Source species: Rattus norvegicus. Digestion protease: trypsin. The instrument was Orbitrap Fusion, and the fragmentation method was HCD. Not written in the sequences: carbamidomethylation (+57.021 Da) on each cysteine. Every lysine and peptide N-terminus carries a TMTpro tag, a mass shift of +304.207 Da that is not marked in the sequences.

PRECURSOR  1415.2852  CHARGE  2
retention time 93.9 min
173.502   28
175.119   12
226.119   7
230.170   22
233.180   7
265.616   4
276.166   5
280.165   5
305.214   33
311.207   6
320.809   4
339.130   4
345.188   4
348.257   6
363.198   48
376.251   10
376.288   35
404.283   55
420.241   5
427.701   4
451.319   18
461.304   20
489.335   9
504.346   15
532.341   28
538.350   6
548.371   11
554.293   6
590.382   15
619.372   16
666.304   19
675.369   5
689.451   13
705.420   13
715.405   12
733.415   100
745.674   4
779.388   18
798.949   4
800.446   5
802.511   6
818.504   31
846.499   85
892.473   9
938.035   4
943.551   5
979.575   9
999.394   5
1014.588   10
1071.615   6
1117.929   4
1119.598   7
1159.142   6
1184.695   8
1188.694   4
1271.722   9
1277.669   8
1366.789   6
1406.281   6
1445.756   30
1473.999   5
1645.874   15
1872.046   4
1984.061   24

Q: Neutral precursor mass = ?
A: Mass (neutral) 2828.556 Da, computed as (m/z − 1.00728) × 2.

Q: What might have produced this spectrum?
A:
* VGASNLPAGISLPASANLLLSTDSTR, probability 99%

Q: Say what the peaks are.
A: y1 = 175.119; y2 = 276.166; y3 = 363.198; y6 = 666.304; y7 = 779.388; y8 = 892.473; y10 = 1119.598; y12 = 1277.669; y14 = 1445.756; y16 = 1645.874; y20 = 1984.061; b1 = 404.283; b2 = 461.304; b3 = 532.341; b4 = 619.372; b5 = 733.415; b6 = 846.499; b7 = 943.551; b8 = 1014.588; b9 = 1071.615; b10 = 1184.695; b11 = 1271.722; y3-H2O = 345.188; b5-H2O = 715.405; b12-H2O = 1366.789; a1 = 376.288; a3 = 504.346; a5 = 705.420; a6 = 818.504; precursor-H2O²⁺ = 1406.281; internal-PAG = 226.119; internal-PASANL = 554.293; intact tag = 305.214

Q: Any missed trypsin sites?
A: No missed sites.

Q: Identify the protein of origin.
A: Amino acid transporter heavy chain SLC3A2 (Slc3a2, Q794F9), residues 472 to 497.

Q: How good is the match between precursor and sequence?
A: Compared with the calculated m/z (1415.2857), the error amounts to -0.3 ppm.